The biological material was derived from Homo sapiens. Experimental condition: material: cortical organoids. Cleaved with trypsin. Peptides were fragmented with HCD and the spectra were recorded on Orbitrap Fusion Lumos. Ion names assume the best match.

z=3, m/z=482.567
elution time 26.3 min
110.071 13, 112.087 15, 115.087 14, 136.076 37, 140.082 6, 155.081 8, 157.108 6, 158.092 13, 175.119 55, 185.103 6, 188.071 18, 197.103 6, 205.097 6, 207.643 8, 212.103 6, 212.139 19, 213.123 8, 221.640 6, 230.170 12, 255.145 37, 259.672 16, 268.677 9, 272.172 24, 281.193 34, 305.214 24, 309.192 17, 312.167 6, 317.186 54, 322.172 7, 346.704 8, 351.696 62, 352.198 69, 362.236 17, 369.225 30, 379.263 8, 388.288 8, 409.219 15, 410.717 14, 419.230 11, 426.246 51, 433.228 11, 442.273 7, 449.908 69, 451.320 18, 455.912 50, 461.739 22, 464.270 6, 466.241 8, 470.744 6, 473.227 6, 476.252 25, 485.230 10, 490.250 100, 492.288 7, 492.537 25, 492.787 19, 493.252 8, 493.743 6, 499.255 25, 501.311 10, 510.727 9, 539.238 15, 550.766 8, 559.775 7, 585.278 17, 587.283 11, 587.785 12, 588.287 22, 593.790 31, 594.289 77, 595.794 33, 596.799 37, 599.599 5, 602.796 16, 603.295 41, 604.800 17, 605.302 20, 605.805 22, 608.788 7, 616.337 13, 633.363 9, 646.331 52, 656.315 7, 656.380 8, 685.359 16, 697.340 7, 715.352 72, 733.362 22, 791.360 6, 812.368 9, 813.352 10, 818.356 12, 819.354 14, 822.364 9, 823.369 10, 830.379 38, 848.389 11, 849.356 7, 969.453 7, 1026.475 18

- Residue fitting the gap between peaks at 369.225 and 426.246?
  Gap: 57.021 | Match: glycine (G) | Residue mass: 57.021

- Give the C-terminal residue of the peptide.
  Arginine (R).

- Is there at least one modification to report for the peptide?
  Modified: yes (a TMTpro tag on the N-terminus and phosphorylation on S4).

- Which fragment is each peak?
  y1 +R at 175.12, y2 +P at 272.17, y3 +P at 369.23, y4 +G at 426.25, y6 +YG at 646.33, b1 +[+304.2071]-G at 362.24, b2²⁺ +R at 259.67, b3 +D at 633.36, b3²⁺ at 317.19, b6²⁺ +S[+79.9663]YG at 510.73, b7²⁺ +G at 539.24, y1-H2O at 157.11, y1-NH3 at 158.09, y2-NH3 at 255.15, y3-NH3 at 352.20, y4-NH3 at 409.22, y5-NH3 at 466.24, y7-H3PO4 at 715.35, y8-H3PO4 at 830.38, y9-H3PO4²⁺ at 493.74, b2-NH3 at 501.31, b3-NH3 at 616.34, b4-H3PO4²⁺ at 351.70, b5-H3PO4²⁺ at 433.23, b6-H3PO4²⁺ at 461.74, b7-H3PO4²⁺ at 490.25, precursor-H3PO4³⁺ at 449.91, int. GP at 155.08, int. GGP at 212.10, R-NH3 immonium at 112.09, Y immonium at 136.08, tag ion at 305.21

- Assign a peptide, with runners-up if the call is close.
  [+304.2071]-GRDS[+79.9663]YGGPPR
Reliability: near certain

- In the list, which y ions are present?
  y1, y2, y3, y4 and y6.